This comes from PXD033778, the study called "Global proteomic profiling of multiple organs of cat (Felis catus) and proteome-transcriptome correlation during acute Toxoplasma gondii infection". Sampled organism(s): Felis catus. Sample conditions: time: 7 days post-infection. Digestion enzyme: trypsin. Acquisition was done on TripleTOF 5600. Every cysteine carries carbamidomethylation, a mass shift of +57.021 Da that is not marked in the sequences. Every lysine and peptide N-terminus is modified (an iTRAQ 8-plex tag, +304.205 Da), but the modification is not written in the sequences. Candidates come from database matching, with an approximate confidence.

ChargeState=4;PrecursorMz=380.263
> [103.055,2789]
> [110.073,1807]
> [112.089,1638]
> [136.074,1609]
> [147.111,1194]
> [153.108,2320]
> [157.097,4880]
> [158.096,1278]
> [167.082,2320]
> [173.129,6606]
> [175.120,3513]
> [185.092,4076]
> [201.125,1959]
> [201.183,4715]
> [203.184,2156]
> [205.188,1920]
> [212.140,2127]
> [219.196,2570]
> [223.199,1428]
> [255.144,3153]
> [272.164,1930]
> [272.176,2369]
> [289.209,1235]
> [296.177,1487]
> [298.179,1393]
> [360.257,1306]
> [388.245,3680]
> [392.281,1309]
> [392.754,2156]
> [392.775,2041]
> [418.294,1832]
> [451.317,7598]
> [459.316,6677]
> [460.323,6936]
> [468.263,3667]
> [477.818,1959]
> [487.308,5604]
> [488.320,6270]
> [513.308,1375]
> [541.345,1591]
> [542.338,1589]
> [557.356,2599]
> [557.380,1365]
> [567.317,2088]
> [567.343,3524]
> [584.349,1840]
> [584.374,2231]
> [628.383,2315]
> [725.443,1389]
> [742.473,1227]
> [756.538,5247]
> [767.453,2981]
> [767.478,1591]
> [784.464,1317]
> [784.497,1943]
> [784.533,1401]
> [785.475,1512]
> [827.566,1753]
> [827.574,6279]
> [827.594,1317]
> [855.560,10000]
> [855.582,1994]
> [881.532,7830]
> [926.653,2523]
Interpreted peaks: 451.32: y_1 +K | 418.29: b_1 +L | 784.53: b_4 +RPI | 392.78: b_4^2 | 855.58: b_5 +A | 477.82: b_6^2 +V | 557.38: b_2-17 | 756.54: a_4 | 827.57: a_5
Plausible peptides:
1. LRPIAVIK: probable
Chemical formula: C57[13C]14H128N18[15N]2O15; Calculated mass: 1517.0278 Da; From protein: RNA-splicing ligase RtcB homolog (RTCB, A0ABI7ZBM5); Taxon: Felis catus